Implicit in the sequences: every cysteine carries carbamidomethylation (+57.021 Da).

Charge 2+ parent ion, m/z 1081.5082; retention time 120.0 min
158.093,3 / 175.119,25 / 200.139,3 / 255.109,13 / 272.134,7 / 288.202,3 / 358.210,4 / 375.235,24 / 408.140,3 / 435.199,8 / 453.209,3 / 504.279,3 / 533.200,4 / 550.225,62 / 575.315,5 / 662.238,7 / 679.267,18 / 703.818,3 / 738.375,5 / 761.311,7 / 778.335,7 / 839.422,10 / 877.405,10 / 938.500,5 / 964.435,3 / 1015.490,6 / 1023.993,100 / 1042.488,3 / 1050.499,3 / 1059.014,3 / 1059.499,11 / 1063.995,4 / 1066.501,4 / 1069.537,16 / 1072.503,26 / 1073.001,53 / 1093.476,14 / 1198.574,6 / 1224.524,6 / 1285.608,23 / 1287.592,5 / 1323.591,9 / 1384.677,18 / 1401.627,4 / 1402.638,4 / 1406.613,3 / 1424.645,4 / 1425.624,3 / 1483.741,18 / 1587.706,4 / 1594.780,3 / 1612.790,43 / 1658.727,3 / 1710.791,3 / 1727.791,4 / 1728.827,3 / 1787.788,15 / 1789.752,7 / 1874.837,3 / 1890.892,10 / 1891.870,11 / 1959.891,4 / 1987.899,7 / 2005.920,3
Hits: {"DRYDEVVSEMVTYAESLR": 0.99}
Chemical formula: C92H144N24O34S | Calculated monoisotopic mass: 2160.9997 Da | Mass error: +1.0 ppm | Intensity explained: 90% | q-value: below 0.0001 | Protein: Aldehyde dehydrogenase (BATR1942_08325, A0ABM5LXD2) | Protein positions: 311-328 | Observed mass: 2161.002 Da
Fragment annotation:
y17++ 1023.993
b4 550.225
precursor-NH3++ 1073.001
y14 1612.790
precursor-H2O++ 1072.503
y1 175.119
y3 375.235
y11 1285.608
b5 679.267
y13 1483.741
y12 1384.677
y9 1069.537
b15 1787.788
b9 1093.476
b2-NH3 255.109
y7 839.422
y16 1890.892
b7 877.405
b11 1323.591
b3 435.199
b2 272.134
b6 778.335
b17 1987.899
b6-NH3 761.311
b5-NH3 662.238
y17-NH3++ 1015.490
y10 1198.574
b10 1224.524
y6 738.375
y8 938.500
y5 575.315
y15 1727.791
a17 1959.891
b12 1424.645
b4-NH3 533.200
y3-NH3 358.210
b13 1587.706
y1-NH3 158.093
b16 1874.837
y14-H2O 1594.780
y15-NH3 1710.791
int(YDE) 408.140
b14 1658.727
b12-H2O++ 703.818
y2 288.202
b12-H2O 1406.613
y4 504.279
b8 964.435

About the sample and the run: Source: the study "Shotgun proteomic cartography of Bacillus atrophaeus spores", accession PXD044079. Source species: Bacillus atrophaeus ATCC 9372. Conditions of this sample: strain: ATCC 9372; material: spores; extract: SDS-PAGE single band, trypsin digest. Protein digestion was performed with trypsin. The spectra were recorded on Q Exactive HF.